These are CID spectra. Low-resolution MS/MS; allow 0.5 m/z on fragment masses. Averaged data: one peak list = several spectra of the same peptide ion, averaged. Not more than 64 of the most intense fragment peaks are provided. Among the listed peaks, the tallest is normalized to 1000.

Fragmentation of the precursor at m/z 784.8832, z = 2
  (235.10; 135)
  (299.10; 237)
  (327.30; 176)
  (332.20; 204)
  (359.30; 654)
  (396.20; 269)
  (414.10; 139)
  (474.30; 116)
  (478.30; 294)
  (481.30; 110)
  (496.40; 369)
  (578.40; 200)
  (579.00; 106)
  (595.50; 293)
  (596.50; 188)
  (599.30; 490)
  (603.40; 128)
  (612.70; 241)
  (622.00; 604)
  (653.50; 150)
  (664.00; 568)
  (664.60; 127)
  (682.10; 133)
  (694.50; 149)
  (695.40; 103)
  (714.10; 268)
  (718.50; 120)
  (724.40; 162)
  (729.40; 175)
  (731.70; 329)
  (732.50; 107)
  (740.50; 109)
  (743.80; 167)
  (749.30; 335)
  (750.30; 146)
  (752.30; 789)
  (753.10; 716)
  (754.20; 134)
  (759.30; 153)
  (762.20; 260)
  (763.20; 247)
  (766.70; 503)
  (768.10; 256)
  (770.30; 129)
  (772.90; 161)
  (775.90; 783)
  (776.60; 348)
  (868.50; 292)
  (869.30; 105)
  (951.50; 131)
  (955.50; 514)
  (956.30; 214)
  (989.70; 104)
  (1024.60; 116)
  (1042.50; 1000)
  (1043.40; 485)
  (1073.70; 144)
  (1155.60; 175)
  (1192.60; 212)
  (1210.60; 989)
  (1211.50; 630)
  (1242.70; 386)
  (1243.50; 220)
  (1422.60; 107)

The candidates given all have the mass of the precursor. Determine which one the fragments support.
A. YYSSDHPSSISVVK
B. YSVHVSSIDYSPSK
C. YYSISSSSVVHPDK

Answer: C (YYSISSSSVVHPDK).

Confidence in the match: 0.99
Peak annotations:
m/z 359.30: y3
m/z 496.40: y4
m/z 595.50: y5
m/z 694.50: y6
m/z 868.50: y8
m/z 955.50: y9
m/z 1042.50: y10
m/z 1155.60: y11
m/z 1242.70: y12
m/z 622.00: y12^2
m/z 327.30: b2
m/z 414.10: b3
m/z 1073.70: b10
m/z 1210.60: b11
m/z 1422.60: b13
m/z 1024.60: y10-18
m/z 396.20: b3-18
m/z 770.30: b7-18
m/z 1192.60: b11-18
m/z 299.10: a2
m/z 478.30: y4-18 or y9^2
m/z 578.40: y11^2 or y5-17
m/z 775.90: prec-18^2
m/z 1043.40: y10 isotope
m/z 1211.50: b11 isotope
m/z 1243.50: y12 isotope